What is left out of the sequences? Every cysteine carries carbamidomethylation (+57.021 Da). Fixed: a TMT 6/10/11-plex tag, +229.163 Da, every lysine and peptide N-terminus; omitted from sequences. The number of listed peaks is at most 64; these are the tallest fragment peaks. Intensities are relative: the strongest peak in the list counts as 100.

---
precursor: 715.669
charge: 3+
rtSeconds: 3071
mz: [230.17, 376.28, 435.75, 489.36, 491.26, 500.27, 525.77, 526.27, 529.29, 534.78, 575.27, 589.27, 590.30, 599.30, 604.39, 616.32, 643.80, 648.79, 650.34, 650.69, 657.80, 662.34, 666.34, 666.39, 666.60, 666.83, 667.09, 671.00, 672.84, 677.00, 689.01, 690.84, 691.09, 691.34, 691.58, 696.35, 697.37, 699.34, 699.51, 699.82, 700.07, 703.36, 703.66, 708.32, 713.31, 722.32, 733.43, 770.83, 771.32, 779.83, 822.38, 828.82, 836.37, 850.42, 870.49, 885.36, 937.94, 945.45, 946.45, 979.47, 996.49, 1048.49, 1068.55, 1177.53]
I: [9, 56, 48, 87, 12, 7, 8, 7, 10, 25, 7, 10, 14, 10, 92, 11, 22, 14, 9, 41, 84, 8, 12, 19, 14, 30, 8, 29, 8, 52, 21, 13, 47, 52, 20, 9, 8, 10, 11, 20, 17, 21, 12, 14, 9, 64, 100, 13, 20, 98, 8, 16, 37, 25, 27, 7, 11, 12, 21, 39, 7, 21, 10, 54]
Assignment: NANSSFES[+79.9663]EHEDLK
Confidence: 99%
PTMs: phosphorylation on S8 | Formula: C82[13C]8H140N21[15N]2O35P | Intensity explained: 60% | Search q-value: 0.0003 | From protein: Calcium-dependent protein kinase 7 (PF3D7_1123100, Q8IID2) | Position in protein: 880-893 | Precursor neutral mass: 2143.985 Da
Peak identities: y1 376.28, y2 489.36, y3 604.39, y4 733.43, y5 870.49, y5++ 435.75, y6++ 500.27, b3 529.29, b4 616.32, b5 703.36, b6 850.42, b7 979.47, b12++ 828.82, b13++ 885.36, y6-H2O++ 491.26, y7-H3PO4 1068.55, y7-H3PO4++ 534.78, y9-H3PO4++ 672.84, y9-NH3++ 713.31, b4-NH3 599.30, b8-H3PO4 1048.49, b9-H3PO4 1177.53, b10-H3PO4++ 657.80, b11-H3PO4++ 722.32, b12-H3PO4++ 779.83, b13-H3PO4++ 836.37, cleaved tag 230.17

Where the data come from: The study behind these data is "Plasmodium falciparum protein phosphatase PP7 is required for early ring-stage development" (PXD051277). The sample is from Plasmodium falciparum 3D7. Enzyme used for proteolysis: trypsin. Instrument: Orbitrap Eclipse (fragmentation by CID).